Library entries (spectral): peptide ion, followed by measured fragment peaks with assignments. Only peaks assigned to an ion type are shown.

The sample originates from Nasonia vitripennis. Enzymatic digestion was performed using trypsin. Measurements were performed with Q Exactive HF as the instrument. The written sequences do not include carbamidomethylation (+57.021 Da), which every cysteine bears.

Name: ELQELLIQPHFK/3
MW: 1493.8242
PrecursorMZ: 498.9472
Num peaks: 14
120.081 268 imm F
129.102 265 y1-H2O+
215.139 583 a2+
225.123 298 b2-H2O+
243.132 224 b2+
294.182 180 y2+
320.165 162 y5-NH3++
353.180 348 b3-H2O+
431.239 219 y3+
528.292 999 y4+
639.323 473 y5-NH3+
656.350 219 y5+
769.432 465 y6+
882.515 237 y7+
Match confidence: 99%